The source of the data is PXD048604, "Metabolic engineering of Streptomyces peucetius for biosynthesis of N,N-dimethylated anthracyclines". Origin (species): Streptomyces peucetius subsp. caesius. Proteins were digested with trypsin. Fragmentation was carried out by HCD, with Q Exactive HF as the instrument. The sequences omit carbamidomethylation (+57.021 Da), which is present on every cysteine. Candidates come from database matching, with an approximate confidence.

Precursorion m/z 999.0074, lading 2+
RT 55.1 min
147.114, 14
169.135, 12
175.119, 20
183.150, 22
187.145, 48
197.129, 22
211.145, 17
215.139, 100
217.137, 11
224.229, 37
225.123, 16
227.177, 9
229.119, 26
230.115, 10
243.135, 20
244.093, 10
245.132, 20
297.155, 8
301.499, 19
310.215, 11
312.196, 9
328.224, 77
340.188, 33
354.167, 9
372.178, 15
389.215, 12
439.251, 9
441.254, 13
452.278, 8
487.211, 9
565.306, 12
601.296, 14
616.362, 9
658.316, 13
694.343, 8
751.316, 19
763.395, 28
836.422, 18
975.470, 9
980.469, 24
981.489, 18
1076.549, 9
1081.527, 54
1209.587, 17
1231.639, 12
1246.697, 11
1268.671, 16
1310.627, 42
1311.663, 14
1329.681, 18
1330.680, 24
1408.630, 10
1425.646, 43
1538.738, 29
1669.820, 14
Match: TLLMLDTQTGSAAENLYR - 99%
Modifications: none | Chemical formula: C85H141N23O30S | Monoisotopic mass: 1995.9935 Da | Error: +3.4 ppm | Matched intensity: 54% | Bond coverage: 12 of 17 | Order not fixed by the main ion series: T1-L2, G10-S11, N15-Y17
Marked peaks: y1 175.119, y4 565.306, y5 694.343, y7 836.422, y9 980.469, y10 1081.527, y11 1209.587, y12 1310.627, y13 1425.646, y14 1538.738, b2 215.139, b3 328.224, y13-NH3 1408.630, b2-H2O 197.129, b3-H2O 310.215, b4-H2O 441.254, a2 187.145, int LM-CO 217.137, int LD 229.119, int EN 244.093, int LM 245.132